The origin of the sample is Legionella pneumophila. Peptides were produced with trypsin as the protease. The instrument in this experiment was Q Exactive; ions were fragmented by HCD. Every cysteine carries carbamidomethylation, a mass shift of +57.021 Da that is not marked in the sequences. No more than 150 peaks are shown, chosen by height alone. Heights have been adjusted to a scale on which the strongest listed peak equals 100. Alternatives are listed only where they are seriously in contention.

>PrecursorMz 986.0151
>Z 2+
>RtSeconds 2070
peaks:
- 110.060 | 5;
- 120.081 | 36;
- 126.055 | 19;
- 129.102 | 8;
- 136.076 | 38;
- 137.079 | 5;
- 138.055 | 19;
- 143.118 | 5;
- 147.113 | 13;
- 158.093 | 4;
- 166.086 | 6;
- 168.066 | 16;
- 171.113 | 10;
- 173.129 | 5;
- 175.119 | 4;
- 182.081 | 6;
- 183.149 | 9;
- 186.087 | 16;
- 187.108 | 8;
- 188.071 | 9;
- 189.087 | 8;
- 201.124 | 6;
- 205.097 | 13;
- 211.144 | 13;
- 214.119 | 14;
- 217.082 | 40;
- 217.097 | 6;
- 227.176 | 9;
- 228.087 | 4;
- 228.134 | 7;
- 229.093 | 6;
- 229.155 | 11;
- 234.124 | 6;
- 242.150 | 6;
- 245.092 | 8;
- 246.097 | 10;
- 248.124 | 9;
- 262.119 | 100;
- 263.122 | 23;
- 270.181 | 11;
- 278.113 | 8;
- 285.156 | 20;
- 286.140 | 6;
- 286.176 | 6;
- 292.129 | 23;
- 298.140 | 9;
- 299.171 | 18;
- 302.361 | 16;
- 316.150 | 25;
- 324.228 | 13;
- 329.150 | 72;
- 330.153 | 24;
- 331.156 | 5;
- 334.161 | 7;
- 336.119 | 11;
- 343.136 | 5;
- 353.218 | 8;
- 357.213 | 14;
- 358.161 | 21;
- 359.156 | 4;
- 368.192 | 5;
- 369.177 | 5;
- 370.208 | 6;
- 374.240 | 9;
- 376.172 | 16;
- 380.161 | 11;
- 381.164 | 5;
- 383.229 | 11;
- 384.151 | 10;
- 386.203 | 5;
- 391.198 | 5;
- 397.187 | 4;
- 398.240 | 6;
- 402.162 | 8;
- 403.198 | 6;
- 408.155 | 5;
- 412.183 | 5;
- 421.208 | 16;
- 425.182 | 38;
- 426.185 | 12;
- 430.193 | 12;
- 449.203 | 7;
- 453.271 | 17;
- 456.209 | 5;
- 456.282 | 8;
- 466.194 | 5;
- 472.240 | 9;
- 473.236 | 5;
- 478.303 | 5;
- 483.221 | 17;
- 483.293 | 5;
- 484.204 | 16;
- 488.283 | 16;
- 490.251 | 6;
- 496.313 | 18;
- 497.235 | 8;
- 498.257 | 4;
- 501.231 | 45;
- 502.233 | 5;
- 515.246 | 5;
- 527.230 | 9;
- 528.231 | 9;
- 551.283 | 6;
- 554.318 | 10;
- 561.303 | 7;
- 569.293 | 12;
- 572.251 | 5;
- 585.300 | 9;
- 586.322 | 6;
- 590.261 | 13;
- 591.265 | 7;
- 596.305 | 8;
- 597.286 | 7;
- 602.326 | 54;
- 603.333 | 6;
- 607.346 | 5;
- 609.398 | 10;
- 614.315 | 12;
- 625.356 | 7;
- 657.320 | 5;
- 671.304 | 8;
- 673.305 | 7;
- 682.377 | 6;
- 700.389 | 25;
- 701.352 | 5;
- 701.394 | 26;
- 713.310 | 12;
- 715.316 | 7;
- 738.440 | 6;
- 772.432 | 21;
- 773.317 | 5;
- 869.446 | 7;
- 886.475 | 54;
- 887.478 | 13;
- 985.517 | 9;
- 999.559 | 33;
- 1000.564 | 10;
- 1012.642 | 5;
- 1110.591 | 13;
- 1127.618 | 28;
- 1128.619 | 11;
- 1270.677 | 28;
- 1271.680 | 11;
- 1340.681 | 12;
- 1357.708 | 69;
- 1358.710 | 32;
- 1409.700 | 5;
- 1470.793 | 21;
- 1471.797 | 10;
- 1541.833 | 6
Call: SEVNALSE(me)QINAVNNNIK (90%)
Molecular formula: C82H139N25O31 | Monoisotopic mass: 1970.0069 Da | Error: +4.4 ppm | Intensity explained: 42% | Backbone bonds with an ion: 15 of 17 | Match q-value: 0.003 | Precursor neutral mass: 1970.016 Da
Peak identities:
m/z 129.102: y1-H2O
m/z 147.113: y1
m/z 189.087: a2
m/z 217.082: b2
m/z 285.156: internal VNA
m/z 298.140: b3-H2O
m/z 299.171: internal NAL
m/z 316.150: b3
m/z 343.136: internal NNN
m/z 357.213: y3-NH3
m/z 359.156: internal SE(me)Q
m/z 374.240: y3
m/z 386.203: internal NALS
m/z 398.240: internal VNAL
m/z 412.183: b4-H2O
m/z 430.193: b4
m/z 472.240: internal LSE(me)Q
m/z 473.236: a5
m/z 483.221: b5-H2O
m/z 484.204: b5-NH3
m/z 488.283: y4
m/z 501.231: b5
m/z 502.233: b5 iso1
m/z 585.300: y5-NH3
m/z 586.322: a6
m/z 596.305: b6-H2O
m/z 597.286: b6-NH3
m/z 602.326: y5
m/z 603.333: y5 iso1
m/z 614.315: b6
m/z 701.352: b7
m/z 701.394: y6
m/z 772.432: y7
m/z 869.446: y8-NH3
m/z 886.475: y8
m/z 887.478: y8 iso1
m/z 999.559: y9
m/z 1000.564: y9 iso1
m/z 1110.591: y10-NH3
m/z 1127.618: y10
m/z 1128.619: y10 iso1
m/z 1270.677: y11
m/z 1271.680: y11 iso1
m/z 1340.681: y12-NH3
m/z 1357.708: y12
m/z 1358.710: y12 iso1
m/z 1470.793: y13
m/z 1471.797: y13 iso1
m/z 1541.833: y14